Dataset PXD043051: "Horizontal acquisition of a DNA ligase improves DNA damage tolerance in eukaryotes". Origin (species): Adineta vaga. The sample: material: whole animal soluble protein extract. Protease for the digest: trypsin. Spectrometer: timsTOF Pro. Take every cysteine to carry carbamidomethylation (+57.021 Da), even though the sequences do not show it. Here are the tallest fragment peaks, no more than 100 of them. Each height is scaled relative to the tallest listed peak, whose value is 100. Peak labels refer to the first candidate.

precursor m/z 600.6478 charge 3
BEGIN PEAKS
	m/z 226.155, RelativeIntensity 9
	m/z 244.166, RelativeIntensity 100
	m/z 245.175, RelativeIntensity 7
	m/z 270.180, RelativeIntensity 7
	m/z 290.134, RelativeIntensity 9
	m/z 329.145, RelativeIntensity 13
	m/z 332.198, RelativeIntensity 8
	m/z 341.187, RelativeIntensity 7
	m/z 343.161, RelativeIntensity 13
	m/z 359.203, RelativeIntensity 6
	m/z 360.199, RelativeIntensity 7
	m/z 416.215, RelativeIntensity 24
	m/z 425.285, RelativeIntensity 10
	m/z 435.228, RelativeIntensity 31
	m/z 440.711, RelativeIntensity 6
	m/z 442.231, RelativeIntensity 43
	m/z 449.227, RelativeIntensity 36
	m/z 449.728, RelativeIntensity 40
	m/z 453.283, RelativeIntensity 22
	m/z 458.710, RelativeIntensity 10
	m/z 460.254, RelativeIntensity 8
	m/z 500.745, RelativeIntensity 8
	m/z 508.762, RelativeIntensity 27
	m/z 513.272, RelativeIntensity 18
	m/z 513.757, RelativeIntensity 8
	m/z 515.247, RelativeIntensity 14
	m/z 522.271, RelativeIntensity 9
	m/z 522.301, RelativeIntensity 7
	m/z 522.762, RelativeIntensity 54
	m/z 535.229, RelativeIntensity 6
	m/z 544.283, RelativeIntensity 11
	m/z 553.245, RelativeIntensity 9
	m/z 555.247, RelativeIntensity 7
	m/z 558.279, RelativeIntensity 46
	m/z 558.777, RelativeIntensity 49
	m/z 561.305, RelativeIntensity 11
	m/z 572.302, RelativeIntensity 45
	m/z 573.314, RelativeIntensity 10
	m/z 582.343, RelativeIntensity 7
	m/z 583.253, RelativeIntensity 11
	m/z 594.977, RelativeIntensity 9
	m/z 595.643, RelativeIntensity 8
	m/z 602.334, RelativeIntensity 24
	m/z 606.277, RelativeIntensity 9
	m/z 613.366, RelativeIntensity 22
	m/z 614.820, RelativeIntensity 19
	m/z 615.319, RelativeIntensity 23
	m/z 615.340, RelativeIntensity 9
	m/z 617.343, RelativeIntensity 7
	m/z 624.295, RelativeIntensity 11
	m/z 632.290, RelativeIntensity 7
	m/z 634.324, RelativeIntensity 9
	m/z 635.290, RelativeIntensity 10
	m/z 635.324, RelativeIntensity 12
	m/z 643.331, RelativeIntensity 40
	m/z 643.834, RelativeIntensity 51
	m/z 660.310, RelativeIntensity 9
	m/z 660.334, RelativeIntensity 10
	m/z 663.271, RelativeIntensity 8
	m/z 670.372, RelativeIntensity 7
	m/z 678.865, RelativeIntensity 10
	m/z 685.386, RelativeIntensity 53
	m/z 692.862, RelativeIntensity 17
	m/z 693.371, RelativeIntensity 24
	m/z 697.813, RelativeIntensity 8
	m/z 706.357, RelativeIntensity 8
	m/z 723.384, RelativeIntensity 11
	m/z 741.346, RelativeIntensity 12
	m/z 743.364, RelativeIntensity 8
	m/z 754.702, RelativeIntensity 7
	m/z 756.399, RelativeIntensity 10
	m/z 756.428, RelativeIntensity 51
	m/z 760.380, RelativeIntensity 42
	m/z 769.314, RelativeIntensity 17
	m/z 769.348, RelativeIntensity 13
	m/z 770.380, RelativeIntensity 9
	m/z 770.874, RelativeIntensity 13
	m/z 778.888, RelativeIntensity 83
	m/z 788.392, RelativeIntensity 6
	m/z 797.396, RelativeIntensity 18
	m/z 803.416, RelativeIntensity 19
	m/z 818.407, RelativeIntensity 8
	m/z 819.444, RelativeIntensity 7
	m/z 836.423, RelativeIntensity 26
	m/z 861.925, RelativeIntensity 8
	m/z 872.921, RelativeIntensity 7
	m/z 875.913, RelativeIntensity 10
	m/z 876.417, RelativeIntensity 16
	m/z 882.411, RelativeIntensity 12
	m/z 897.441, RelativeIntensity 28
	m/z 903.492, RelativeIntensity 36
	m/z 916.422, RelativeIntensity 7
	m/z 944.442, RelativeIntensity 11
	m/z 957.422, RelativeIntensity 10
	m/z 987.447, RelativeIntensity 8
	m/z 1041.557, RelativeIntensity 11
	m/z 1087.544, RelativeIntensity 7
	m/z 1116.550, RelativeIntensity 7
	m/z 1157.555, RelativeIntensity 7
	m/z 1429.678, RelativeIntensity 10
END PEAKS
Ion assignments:
y2 244.166
b14^2 778.888
b8^2 522.762
y7 685.386
b11^2 isotope 643.834
y8 756.428
b9^2 isotope 558.777
b9^2 558.279
y6 572.302
b6 760.380
b7^2 isotope 449.728
b11^2 643.331
b7^2 449.227
y9 903.492
b7 897.441
y15^2 836.423
y4 416.215
b10^2 isotope 615.319
b4 453.283
b10^2 614.820
b12^2 692.862
int PNIFCH 769.348
int GVGD 329.145
a4 425.285
b2 226.155
b14-NH3^2 770.380
b11-H2O^2 634.324
p-NH3^3 594.977
b15-H2O^2 818.407
b6-NH3 743.364
int FAL 332.198
b8-H2O^2 513.757
int LGV 270.180
y3-H2O 341.187
int PNIFC 632.290
b5-H2O 582.343
b7-NH3^2 440.711
Proposed sequence: KPNIFCHFALGVGDPK
Assignment confidence: 0.99
Alternative assignments: none
Mods: only the fixed ones; Error: +1.5 ppm; Bonds covered: 11 of 15